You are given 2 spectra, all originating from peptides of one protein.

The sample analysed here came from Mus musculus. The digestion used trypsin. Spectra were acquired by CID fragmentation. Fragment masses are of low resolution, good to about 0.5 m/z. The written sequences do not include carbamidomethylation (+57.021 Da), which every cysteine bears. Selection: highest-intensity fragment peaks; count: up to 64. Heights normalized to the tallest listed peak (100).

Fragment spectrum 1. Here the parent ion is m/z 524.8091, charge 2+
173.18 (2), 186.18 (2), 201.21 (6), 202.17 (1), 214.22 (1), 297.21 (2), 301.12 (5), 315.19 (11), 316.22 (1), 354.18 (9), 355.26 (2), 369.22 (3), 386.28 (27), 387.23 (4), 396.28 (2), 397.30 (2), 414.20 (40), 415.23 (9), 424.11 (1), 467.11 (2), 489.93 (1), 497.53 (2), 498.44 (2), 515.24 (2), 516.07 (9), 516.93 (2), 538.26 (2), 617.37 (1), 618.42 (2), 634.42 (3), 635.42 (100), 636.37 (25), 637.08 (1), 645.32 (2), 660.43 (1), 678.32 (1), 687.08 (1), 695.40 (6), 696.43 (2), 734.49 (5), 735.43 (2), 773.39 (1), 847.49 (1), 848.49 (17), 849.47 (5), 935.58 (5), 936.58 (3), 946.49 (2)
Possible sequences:
1. ISNVPAISNK[Label:13C(6)]: 0.99
Matched peaks: y6 = 635.42 | b4 = 414.20 | a4 = 386.28 | y6 M+1 = 636.37 | y8 = 848.49 | b3 = 315.19 | p-H2O^2 = 516.07 | b4 M+1 = 415.23 | y3 = 354.18 | b7 = 695.40 | b2 = 201.21 | y8 M+1 = 849.47 | y7 = 734.49 | y9 = 935.58 | y9 M+1 = 936.58 | b3-H2O = 297.21 | y7 M+1 = 735.43 | b4-H2O = 396.28 | b7 M+1 = 696.43 | y3 M+1 = 355.26

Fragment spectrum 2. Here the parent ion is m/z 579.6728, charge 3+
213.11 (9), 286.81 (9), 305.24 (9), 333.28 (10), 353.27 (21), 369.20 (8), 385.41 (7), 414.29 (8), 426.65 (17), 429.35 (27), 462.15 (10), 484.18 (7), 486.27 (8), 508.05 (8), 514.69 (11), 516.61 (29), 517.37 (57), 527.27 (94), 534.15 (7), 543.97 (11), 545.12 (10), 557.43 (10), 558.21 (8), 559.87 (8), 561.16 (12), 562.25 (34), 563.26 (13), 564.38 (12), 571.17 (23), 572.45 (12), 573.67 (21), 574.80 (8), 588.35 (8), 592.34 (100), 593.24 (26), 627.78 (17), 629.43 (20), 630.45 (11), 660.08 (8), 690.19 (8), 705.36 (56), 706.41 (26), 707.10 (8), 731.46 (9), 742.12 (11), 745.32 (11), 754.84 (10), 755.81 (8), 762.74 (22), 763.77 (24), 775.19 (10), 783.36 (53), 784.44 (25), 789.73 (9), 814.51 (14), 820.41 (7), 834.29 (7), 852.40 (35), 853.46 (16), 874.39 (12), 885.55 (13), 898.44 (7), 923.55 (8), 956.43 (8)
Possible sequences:
1. VLGK[Label:13C(6)]LPSLAFLYM[Oxidation]EK[Label:13C(6)]: 0.99
Matched peaks: y4 = 592.34 | b5 = 517.37 | y5 = 705.36 | y6 = 852.40 | y9^2 = 562.25 | y3 = 429.35 | y4 M+1 = 593.24 | y5 M+1 = 706.41 | y5^2 = 353.27 | y6 M+1 = 853.46 | b8 = 814.51 | b9 = 885.55 | y7^2 = 462.15 | b2 = 213.11 | y7 = 923.55

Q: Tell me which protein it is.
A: Prolargin (Prelp, Q9JK53).

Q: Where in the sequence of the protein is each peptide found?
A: VLGKLPSLAFLYMEK (141-155), ISNVPAISNK (299-308).

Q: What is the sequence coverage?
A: 25 of the 378 residues, or 7%.